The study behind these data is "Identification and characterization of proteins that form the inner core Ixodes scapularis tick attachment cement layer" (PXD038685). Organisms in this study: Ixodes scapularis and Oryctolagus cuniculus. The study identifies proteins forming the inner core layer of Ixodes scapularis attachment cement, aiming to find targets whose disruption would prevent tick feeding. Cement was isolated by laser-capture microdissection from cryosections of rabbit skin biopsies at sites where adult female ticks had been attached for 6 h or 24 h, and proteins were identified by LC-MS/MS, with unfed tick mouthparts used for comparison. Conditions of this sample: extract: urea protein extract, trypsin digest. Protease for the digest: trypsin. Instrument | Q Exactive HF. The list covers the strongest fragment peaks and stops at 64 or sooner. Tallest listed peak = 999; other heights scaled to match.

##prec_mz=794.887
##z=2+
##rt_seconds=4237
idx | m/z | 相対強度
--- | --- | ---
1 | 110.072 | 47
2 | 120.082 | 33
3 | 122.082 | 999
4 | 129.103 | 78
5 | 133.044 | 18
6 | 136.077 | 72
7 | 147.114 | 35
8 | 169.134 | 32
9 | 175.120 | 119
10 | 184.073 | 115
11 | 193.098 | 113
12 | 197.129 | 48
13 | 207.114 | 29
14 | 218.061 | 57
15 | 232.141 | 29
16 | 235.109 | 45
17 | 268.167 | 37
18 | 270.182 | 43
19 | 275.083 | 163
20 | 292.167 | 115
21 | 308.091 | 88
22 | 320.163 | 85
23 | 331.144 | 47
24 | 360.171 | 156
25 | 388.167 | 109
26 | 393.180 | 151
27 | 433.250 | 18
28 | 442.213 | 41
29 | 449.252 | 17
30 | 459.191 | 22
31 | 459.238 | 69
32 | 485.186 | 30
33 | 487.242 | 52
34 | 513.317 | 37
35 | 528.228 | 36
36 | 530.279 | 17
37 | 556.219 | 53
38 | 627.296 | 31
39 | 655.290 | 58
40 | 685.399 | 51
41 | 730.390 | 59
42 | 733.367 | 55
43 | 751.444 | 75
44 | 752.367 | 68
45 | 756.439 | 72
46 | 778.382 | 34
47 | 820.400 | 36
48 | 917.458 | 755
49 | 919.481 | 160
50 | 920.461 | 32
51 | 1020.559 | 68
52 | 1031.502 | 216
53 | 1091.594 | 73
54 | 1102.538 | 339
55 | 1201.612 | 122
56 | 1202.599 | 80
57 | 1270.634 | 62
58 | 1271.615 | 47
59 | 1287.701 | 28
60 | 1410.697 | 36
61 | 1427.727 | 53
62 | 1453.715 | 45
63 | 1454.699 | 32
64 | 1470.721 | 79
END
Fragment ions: 175.12 = y1 +R, 733.37 = y6, 820.40 = y7 +S, 917.46 = y8 +P, 459.24 = y8^2, 1031.50 = y9 +N, 1102.54 = y10 +A, 1201.61 = y11 +V, 218.06 = b2 +GC[Carbamidomethyl], 275.08 = b3 +G, 388.17 = b4 +L, 487.24 = b5 +V, 655.29 = b7-NH3, 360.17 = a4, 270.18 = GLV internal, 331.14 = C[Carbamidomethyl]GL internal, 133.04 = immonium C(cam)
Ranking:
1. GC[Carbamidomethyl]GLVANPSGC[Carbamidomethyl]ELVR (confidence 0.99)
Modified residues: carbamidomethylation on C2 and carbamidomethylation on C11
Calculated mass: 1587.7497 Da
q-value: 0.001
Taxon: Ixodes scapularis
Termini: one end was not made by the enzyme
Stretches of unproven order: G1-C2, G10-V14